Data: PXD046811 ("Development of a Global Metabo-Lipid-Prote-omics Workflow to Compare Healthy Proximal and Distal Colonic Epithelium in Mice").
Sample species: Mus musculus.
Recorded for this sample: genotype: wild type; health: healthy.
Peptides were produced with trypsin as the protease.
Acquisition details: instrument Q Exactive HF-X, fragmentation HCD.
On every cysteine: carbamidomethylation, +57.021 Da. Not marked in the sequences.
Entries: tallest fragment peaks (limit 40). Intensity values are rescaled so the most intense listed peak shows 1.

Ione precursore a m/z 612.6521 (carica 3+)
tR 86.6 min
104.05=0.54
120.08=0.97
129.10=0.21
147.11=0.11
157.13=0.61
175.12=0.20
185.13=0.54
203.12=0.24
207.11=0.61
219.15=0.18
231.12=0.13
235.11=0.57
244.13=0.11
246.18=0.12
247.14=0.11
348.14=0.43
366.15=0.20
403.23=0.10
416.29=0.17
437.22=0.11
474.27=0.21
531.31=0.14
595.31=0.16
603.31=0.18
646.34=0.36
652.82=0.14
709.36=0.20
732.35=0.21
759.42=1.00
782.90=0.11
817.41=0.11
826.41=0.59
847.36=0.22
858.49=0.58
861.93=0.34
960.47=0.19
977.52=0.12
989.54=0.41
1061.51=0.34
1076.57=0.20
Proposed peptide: IASFLDKTLDEEALDR (firm)
Modifications: none; Elemental formula: C80H130N20O29; Calculated monoisotopic mass: 1834.9313 Da; Matched intensity: 54%; Cleavages seen: 13 of 15; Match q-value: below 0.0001; Measured neutral mass: 1834.934 Da
What each peak is:
175.12: y1
403.23: y3
474.27: y4
603.31: y5
732.35: y6
960.47: y8
1061.51: y9
595.31: y10^2+
652.82: y11^2+
709.36: y12^2+
782.90: y13^2+
826.41: y14^2+
861.93: y15^2+
185.13: b2
817.41: y14-H2O^2+
157.13: a2
207.11: SF-CO internal
235.11: SF internal
244.13: DK internal
120.08: immonium F